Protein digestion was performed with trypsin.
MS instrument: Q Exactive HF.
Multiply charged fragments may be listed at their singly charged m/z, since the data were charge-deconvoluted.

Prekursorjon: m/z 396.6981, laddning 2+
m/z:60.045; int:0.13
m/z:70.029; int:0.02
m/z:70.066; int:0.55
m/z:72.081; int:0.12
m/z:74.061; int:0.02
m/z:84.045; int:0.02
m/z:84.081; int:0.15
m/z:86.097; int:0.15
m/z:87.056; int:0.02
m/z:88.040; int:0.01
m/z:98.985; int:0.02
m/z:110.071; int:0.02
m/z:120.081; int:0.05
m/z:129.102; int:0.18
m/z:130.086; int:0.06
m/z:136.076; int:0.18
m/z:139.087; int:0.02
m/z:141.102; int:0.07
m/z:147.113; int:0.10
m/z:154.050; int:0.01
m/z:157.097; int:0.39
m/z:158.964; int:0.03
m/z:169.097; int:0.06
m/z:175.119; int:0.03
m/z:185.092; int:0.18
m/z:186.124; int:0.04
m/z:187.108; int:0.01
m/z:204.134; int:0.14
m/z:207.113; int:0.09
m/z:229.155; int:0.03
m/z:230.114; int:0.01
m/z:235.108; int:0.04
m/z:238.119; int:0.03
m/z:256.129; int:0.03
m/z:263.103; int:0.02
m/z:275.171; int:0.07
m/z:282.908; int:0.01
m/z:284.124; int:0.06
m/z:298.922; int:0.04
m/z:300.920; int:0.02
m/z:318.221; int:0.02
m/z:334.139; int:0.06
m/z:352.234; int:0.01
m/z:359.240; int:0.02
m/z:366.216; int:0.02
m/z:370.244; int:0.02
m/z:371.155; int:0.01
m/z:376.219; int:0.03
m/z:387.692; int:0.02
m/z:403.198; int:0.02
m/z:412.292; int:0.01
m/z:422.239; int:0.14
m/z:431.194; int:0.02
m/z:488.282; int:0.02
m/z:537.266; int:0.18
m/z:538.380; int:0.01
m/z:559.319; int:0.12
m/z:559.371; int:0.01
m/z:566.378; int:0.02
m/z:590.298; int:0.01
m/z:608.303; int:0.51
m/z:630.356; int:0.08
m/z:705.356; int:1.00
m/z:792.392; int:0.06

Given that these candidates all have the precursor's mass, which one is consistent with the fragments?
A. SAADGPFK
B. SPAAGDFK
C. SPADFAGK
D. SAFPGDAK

Answer: C
Matched b and y fragment ions: 3 for A, 6 for B, 10 for C and 3 for D.

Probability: 99%
Assigned peaks: a1 (60.045) | Imm-P (70.066) | Imm-K-17 (84.081) | Imm-D (88.040) | Imm-F (120.081) | y1-18 (129.102) | y1-17 (130.086) | internal PA-28 (141.102) | y1 (147.113) | a2 (157.097) | internal PA (169.097) | b2 (185.092) | y2-18 (186.124) | y2-17 (187.108) | y2 (204.134) | internal DF-28 (235.108) | b3-18 (238.119) | b3 (256.129) | internal DF (263.103) | y3 (275.171) | internal PAD (284.124) | internal ADF (334.139) | b4 (371.155) | p-18^2 (387.692) | y4 (422.239) | internal PADF (431.194) | y5 (537.266) | y6-18 (590.298) | y6 (608.303) | y7 (705.356) | p (792.392)